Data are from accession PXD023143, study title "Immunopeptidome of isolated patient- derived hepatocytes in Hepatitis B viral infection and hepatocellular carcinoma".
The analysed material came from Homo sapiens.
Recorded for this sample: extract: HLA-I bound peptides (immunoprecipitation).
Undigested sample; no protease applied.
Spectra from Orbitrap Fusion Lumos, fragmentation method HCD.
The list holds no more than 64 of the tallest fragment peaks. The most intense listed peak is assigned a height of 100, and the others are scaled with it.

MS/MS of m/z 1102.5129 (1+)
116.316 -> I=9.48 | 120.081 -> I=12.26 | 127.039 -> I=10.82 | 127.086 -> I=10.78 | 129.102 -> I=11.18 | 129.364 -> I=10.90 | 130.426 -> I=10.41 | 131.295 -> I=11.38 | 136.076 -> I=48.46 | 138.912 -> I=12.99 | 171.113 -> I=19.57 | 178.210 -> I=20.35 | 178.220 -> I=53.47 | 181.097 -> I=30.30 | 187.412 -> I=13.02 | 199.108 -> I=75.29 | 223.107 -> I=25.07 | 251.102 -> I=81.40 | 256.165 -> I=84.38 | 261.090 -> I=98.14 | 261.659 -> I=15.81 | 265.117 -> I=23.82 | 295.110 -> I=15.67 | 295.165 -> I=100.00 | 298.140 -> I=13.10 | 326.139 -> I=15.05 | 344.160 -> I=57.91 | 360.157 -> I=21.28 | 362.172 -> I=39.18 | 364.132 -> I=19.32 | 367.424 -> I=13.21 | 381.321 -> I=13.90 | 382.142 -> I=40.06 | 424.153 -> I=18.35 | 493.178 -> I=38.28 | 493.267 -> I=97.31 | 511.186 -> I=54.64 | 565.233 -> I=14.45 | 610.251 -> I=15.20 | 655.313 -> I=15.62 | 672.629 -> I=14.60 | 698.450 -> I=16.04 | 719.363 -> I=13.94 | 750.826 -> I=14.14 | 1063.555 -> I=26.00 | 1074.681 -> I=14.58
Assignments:
136.076,Y immonium
223.107,a2+
251.102,b2+
295.165,y2+
344.160,int PTY-H2O
360.157,int MEV
362.172,int PTY
382.142,b3+
424.153,int YME
493.178,b4-H2O+
493.267,y4+
511.186,b4+
610.251,b5+
Putative IDs:
  SYMEVPTYL, firm, 99%
Error: +0.3 ppm
Bonds covered: 5 of 8
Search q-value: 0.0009
Organism: Homo sapiens
Stretches of unproven order: S1-Y2, P6-T7, Y8-L9